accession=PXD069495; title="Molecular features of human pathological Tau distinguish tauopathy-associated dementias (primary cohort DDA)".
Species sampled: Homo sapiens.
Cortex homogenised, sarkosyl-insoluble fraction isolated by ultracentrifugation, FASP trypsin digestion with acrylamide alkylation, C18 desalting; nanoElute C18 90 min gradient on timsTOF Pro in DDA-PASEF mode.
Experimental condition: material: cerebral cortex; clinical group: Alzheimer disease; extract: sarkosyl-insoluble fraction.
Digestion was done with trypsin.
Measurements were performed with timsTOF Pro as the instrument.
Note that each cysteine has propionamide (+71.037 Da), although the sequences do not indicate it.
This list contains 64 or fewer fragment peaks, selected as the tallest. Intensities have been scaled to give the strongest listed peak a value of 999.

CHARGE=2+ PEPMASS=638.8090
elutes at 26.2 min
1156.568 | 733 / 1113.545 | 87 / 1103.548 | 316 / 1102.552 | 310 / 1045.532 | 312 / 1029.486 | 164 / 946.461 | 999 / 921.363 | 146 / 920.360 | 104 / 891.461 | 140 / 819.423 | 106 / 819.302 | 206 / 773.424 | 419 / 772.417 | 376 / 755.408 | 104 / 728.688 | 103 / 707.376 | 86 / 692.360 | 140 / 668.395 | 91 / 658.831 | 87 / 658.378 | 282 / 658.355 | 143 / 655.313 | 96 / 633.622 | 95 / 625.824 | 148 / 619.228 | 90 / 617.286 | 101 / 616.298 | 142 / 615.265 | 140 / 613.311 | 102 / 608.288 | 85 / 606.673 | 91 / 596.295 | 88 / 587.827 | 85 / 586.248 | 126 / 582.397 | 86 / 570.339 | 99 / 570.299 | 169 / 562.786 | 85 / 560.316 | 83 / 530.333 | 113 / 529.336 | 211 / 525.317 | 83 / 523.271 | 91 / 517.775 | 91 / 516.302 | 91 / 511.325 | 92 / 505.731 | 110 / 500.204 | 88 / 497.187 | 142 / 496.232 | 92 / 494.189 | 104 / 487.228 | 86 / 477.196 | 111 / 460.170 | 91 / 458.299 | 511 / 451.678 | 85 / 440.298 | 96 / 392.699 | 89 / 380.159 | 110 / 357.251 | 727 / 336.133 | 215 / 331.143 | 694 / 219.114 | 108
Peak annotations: 357.251 y3 +PIK; 458.299 y4 +T; 529.336 y5 +A; 658.378 y6 +E; 772.417 y7 +N; 946.461 y8 +C; 1045.532 y9 +V; 523.271 y9 2+; 1102.552 y10 +G; 331.143 b3 +CGV; 619.228 b5 +CN; 819.302 b7 +EA; 920.360 b8 +T; 511.325 y5-H2O; 755.408 y7-NH3; 1103.548 y10 M+1
Sequences that fit:
* CGVCNEATPIK (99%)
Calculated mass: 1275.5951 Da
Precursor mass error: +6.5 ppm
Share of listed intensity explained: 47%
Backbone bonds with an ion: 8 of 10
Neutral mass: 1275.603 Da